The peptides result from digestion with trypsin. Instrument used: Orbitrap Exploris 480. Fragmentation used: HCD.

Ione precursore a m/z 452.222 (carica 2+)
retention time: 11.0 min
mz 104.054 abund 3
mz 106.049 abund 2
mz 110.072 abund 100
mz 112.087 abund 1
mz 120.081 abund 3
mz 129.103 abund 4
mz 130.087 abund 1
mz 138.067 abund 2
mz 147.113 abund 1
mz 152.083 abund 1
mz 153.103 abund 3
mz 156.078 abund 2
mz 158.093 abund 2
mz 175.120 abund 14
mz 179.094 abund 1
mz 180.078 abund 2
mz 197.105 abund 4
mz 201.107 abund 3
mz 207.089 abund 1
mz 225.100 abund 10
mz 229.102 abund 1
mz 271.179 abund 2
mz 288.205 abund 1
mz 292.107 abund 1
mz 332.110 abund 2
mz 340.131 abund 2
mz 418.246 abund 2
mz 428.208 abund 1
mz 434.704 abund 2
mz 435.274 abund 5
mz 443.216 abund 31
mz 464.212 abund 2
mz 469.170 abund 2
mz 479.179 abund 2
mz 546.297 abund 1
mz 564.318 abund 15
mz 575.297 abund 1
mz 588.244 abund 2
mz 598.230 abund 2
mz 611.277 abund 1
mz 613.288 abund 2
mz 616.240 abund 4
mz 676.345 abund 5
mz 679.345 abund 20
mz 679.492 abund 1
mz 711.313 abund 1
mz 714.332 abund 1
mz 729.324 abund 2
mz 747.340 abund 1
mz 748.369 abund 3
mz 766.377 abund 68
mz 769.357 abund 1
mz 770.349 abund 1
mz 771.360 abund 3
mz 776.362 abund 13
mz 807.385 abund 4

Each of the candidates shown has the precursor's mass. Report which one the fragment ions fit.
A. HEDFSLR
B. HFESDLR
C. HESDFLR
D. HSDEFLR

D, namely HSDEFLR. b and y ions matched in the spectrum: 5 for A, 5 for B, 7 for C and 11 for D.

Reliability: very high, 99%
Marked peaks:
| m/z | ion |
|---|---|
| 110.072 | imm. H |
| 766.377 | y6 |
| 443.216 | precursor-H2O 2+ |
| 679.345 | y5 |
| 564.318 | y4 |
| 175.120 | y1 |
| 225.100 | b2 |
| 435.274 | y3 |
| 616.240 | b5 |
| 197.105 | a2 |
| 748.369 | y6-H2O |
| 120.081 | imm. F |
| 158.093 | y1-NH3 |
| 271.179 | y2-NH3 |
| 469.170 | b4 |
| 340.131 | b3 |
| 332.110 | internal SDE |
| 479.179 | internal SDEF |
| 729.324 | b6 |
| 418.246 | y3-NH3 |
| 588.244 | a5 |
| 598.230 | b5-H2O |
| 288.205 | y2 |
| 207.089 | b2-H2O |
| 711.313 | b6-H2O |
| 112.087 | imm. R-NH3 |